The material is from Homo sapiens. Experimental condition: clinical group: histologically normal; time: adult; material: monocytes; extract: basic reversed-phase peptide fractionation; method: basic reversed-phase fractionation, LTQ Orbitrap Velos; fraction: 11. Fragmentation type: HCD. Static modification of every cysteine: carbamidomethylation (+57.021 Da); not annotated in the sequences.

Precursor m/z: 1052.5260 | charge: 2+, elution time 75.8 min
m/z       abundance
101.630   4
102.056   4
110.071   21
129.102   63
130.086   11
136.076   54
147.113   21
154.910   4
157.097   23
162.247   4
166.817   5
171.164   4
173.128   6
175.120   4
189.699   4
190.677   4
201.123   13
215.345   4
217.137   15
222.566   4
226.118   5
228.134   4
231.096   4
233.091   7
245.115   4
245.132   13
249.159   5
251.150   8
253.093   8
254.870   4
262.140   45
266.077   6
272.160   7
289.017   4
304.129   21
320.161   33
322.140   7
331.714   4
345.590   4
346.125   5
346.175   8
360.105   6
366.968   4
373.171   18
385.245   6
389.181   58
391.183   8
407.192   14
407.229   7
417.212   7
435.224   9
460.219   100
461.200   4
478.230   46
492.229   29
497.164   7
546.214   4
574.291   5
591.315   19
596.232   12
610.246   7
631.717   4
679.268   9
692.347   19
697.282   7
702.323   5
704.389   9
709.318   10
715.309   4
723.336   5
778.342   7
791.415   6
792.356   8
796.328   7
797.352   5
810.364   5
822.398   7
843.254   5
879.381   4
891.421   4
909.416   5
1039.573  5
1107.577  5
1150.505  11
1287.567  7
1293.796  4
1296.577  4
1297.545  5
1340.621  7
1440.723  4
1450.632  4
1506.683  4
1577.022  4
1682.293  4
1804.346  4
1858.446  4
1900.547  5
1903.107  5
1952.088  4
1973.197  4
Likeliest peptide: (+43.01)-IYSALILHDDEVTVTEDK
Chance of being right: 0.99
Precursor error: +0.1 ppm; Share of listed intensity explained: 67%; Bonds covered: 13 of 17; Protein match: Large ribosomal subunit protein P1 (RPLP1, P05386); Location: 10-27; Order taken from the database: D9-E11, T13-V14
Marked peaks:
b4-H2O: 460.219
a1: 129.102
b3-H2O: 389.181
immonium Y: 136.076
b4: 478.230
y2: 262.140
b2: 320.161
y4: 492.229
b1: 157.097
immonium H: 110.071
internal YSA-H2O: 304.129
y1: 147.113
b5: 591.315
y6: 692.347
y3-H2O: 373.171
b3: 407.192
internal VT: 201.123
y1-NH3: 130.086
y10: 1150.505
internal YSAL: 435.224
y3: 391.183
internal LH: 251.150
internal HD: 253.093
internal SAL: 272.160
internal YSA: 322.140
internal HDDE: 497.164
y11: 1287.567
internal SALI: 385.245
internal VT-CO: 173.128
y7: 791.415
internal DDE: 360.105
internal TED: 346.125
internal TE: 231.096
immonium E: 102.056
y2-NH3: 245.115